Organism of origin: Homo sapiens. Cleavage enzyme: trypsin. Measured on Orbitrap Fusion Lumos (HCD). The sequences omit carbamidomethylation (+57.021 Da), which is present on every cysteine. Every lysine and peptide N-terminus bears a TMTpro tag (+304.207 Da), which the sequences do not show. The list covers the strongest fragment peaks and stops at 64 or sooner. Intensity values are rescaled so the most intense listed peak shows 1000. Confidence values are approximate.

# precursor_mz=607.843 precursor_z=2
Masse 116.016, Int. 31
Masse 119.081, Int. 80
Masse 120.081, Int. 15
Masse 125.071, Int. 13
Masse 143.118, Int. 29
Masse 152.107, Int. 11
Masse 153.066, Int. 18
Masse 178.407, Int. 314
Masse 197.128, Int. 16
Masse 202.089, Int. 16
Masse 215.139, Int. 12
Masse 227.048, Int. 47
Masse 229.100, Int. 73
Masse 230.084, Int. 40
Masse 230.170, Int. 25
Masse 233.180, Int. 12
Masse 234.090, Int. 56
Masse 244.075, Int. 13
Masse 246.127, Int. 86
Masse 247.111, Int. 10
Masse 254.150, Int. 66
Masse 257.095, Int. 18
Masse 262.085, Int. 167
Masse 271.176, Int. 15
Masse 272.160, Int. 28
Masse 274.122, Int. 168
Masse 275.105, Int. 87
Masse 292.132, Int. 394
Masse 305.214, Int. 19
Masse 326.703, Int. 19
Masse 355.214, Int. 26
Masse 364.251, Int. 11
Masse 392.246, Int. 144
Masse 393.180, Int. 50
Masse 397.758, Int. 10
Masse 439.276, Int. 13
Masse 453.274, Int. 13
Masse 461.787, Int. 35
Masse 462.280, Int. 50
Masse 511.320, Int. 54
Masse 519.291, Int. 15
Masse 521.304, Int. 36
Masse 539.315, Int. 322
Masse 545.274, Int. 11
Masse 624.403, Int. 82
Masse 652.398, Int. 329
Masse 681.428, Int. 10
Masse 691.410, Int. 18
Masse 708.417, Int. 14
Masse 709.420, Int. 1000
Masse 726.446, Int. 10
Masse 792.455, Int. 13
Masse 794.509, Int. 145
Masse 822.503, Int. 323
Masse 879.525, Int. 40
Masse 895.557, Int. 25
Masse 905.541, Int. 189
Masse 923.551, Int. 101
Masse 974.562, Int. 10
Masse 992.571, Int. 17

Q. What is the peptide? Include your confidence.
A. {"SFLGLTCL": "99%"}

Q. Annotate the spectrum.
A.
120.081	immonium F
197.128	int LT-H2O
215.139	int LT
234.090	int TC-CO
244.075	int TC-H2O
254.150	int GLT-H2O
262.085	int TC
272.160	int GLT
274.122	y2-H2O
292.132	y2
305.214	tag ion
364.251	a1
392.246	b1
393.180	y3
511.320	a2
521.304	b2-H2O
539.315	b2
545.274	y5-H2O
624.403	a3
652.398	b3
681.428	a4
691.410	b4-H2O
709.420	b4
794.509	a5
822.503	b5
895.557	a6
905.541	b6-H2O
923.551	b6

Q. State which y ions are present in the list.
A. y2 and y3.

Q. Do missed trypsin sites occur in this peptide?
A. No, none.

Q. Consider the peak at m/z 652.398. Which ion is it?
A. m/z 652.398 corresponds to b3, i.e. the first 3 residues (SFL), charge 1+.

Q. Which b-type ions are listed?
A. b1, b2, b3, b4, b5 and b6.